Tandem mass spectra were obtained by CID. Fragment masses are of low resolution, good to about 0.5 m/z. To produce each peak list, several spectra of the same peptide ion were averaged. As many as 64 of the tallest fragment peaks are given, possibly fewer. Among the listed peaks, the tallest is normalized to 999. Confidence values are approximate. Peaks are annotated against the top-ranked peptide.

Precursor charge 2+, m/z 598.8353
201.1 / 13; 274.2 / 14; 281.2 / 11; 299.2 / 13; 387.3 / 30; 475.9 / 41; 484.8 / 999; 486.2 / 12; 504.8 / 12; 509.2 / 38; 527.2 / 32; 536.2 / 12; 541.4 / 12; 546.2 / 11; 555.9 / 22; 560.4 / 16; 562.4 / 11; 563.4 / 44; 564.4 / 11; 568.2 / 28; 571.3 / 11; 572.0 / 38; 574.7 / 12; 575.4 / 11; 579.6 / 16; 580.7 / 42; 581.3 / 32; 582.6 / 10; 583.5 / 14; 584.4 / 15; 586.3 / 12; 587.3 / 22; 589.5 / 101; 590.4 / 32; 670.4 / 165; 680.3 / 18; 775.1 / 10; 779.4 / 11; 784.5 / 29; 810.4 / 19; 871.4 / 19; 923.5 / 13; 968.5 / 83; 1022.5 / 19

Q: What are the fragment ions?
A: 387.3 -> y3, 475.9 -> y9-H2O(2+), 484.8 -> y9(2+), 509.2 -> b5-H2O, 527.2 -> b5, 589.5 -> p-H2O(2+), 670.4 -> y6, 784.5 -> y7, 968.5 -> y9

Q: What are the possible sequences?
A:
#1 DLPSNPSVIVR - 0.99

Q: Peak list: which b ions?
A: b5.

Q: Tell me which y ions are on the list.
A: y3, y6, y7 and y9.

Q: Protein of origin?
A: Uncharacterized protein C18.17c (SPCC18.17c, O74867), residues 23 to 33.

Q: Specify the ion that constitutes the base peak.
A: Ion: y9(2+). m/z: 484.8. Corresponds to the last 9 residues (PSNPSVIVR), charge 2+.